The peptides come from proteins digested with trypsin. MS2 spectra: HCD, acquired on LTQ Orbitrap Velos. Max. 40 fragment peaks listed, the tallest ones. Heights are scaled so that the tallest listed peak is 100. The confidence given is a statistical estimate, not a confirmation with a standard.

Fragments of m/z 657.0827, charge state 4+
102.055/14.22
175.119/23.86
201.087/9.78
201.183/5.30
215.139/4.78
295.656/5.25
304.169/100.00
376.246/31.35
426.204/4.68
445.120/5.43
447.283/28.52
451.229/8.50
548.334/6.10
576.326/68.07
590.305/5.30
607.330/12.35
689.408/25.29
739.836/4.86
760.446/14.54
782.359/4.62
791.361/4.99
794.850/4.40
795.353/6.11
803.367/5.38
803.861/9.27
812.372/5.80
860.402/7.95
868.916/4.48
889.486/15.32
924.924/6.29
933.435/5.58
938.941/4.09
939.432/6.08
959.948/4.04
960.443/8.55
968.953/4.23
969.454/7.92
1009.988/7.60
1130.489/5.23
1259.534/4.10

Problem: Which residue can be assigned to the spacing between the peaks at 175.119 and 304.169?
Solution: A gap of 129.050 fits glutamate (E), residue mass 129.043.

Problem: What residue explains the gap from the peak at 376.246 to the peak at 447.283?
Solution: The two peaks differ by 71.037; this matches alanine (A), residue mass 71.037.

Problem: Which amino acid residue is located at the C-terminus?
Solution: Arginine, written R.

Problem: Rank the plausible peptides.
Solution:
1. [+304.2054]-AAELAEIQTEEREEDFRER, 0.99

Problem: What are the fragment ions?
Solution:
- 304.169: y_2
- 576.326: b_3
- 376.246: b_1
- 447.283: b_2
- 689.408: b_4
- 175.119: y_1
- 889.486: b_6
- 760.446: b_5
- 102.055: imm(E)
- 607.330: y_4
- 201.087: AE internal
- 803.861: y_12-NH3++
- 960.443: y_15-NH3++
- 860.402: y_13-NH3++
- 969.454: y_15++ isotope
- 1009.988: b_15++
- 924.924: y_14-NH3++
- 548.334: a_3
- 812.372: y_12++
- 933.435: y_14++
- 803.367: y_12-H2O++
- 590.305: y_4-NH3
- 295.656: y_4-NH3++
- 739.836: y_11-NH3++
- 426.204: y_6++
- 868.916: y_13++
- 968.953: y_15++
- 959.948: y_15-H2O++

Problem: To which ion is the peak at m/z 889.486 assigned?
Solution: You are looking at b_6 at m/z 889.486, which corresponds to the first 6 residues (AAELAE), charge 1+.

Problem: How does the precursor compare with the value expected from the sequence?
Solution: Error +1.2 ppm vs. calculated m/z 657.0819.

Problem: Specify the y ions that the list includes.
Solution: y1, y2, y4, y6, y12, y13, y14 and y15.

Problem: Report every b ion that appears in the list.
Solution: b1, b2, b3, b4, b5, b6 and b15.